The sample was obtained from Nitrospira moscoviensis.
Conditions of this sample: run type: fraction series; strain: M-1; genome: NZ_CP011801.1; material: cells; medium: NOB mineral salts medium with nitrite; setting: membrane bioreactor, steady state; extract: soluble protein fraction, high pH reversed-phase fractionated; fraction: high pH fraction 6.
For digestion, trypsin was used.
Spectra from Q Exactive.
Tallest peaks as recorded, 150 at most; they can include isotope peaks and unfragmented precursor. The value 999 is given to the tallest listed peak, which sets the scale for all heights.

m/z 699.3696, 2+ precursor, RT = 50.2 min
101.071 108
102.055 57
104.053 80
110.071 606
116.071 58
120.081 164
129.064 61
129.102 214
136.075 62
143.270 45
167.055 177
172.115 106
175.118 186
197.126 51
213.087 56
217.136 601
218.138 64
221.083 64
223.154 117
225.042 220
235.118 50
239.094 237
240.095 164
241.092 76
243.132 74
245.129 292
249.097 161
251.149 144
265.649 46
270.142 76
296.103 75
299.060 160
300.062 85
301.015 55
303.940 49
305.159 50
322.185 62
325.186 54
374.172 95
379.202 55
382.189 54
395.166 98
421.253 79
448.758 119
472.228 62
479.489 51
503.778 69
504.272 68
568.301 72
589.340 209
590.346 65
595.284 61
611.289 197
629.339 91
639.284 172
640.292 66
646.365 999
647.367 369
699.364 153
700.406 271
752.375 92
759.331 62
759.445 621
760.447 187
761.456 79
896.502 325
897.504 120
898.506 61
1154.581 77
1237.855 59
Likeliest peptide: MLEQHIGPAVFR
Certainty: 0.99
Modified residues: none
Molecular formula: C63H100N18O16S
Theoretical neutral mass: 1396.7285 Da
Intensity explained: 69%
Bonds covered: 9 of 11
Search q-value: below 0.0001
Protein: Aminopeptidase (NITMOv2_0271, A0A0K2G701)
Residues: 447-458
Residues whose order the peaks leave open: M1-L2, P8-A9
Ions assigned: 101.071 -> immonium Q, 102.055 -> immonium E, 104.053 -> immonium M, 110.071 -> immonium H, 120.081 -> immonium F, 175.118 -> y1, 217.136 -> a2, 218.138 -> a2+i, 223.154 -> internal HI-CO, 243.132 -> internal LE, 245.129 -> b2, 251.149 -> internal HI, 305.159 -> y2-NH3, 322.185 -> y2, 325.186 -> internal GPAV, 374.172 -> b3, 395.166 -> internal EQH, 421.253 -> y3, 448.758 -> y8^2, 504.272 -> y9-NH3^2, 568.301 -> y10-H2O^2, 589.340 -> y5, 590.346 -> y5+i, 611.289 -> a5, 629.339 -> y6-NH3, 639.284 -> b5, 640.292 -> b5+i, 646.365 -> y6, 647.367 -> y6+i, 699.364 -> p^2, 752.375 -> b6, 759.445 -> y7, 760.447 -> y7+i, 761.456 -> y7+2i, 896.502 -> y8, 897.504 -> y8+i, 898.506 -> y8+2i